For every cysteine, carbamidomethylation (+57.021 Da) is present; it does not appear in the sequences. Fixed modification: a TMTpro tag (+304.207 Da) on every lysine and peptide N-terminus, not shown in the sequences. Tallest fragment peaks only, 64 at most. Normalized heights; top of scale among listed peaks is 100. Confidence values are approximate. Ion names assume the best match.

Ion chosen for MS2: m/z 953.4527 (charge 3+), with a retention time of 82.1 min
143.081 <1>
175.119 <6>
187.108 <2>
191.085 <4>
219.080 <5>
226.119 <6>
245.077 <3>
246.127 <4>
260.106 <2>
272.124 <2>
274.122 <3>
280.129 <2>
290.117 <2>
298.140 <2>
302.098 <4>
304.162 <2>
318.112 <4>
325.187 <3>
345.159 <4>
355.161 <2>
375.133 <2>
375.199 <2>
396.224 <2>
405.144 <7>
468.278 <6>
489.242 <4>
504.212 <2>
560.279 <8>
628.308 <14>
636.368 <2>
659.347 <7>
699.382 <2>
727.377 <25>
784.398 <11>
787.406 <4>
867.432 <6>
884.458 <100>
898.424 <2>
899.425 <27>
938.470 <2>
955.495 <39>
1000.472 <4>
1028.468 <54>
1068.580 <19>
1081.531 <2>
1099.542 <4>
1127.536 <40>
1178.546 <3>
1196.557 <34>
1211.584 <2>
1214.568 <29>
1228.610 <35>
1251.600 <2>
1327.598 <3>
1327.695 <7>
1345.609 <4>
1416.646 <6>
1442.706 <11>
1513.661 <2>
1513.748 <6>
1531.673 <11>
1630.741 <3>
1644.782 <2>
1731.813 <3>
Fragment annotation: 175.119 y1, 187.108 int VS, 191.085 int SM-CO, 219.080 int SM, 226.119 int PQ, 245.077 int DE, 246.127 int CL-CO, 260.106 int CV, 272.124 int VGD, 274.122 int CL, 290.117 int SMA, 302.098 int GDE, 304.162 y2, 318.112 int MAD, 325.187 int PQV, 345.159 int CLA, 375.133 int DVC, 375.199 y3, 396.224 int APQV, 405.144 int SMAD, 468.278 b1, 489.242 y4, 560.279 y5, 628.308 b2, 659.347 y6, 699.382 a3, 727.377 b3, 784.398 b4, 787.406 y7, 867.432 y8-NH3, 884.458 y8, 899.425 b5, 938.470 y9-NH3, 955.495 y9, 1000.472 a6, 1028.468 b6, 1068.580 y10, 1099.542 a7, 1127.536 b7, 1196.557 b8-H2O, 1211.584 y11-NH3, 1214.568 b8, 1228.610 y11, 1327.598 b9-H2O, 1345.609 b9, 1416.646 b10, 1442.706 y13, 1513.661 b11-H2O, 1513.748 y14, 1531.673 b11, 1630.741 b12, 1644.782 y15, 1731.813 y16
First choice: YCVGDEVSMADVCLAPQVANAER
How sure: 99%
Other contenders: none
Elemental formula: C113[13C]7H193N31[15N]2O41S3
Monoisotopic mass: 2857.3369 Da
Precursor mass error: -0.2 ppm
Intensity explained: 96%
Cleavages seen: 22 of 22
Protein's organism: Rattus norvegicus
Measured neutral mass: 2857.336 Da
Stretches of unproven order: none

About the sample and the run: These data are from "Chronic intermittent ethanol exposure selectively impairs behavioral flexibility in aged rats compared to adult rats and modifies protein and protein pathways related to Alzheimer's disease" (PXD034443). Taxonomy: Rattus norvegicus. Conditions of this sample: material: hippocampus; time: young adult (8 weeks old at start); tmt mix: ethanol gavage and water gavage rats; fraction: 16. Digestion of the proteins employed trypsin. MS instrument: Q Exactive HF.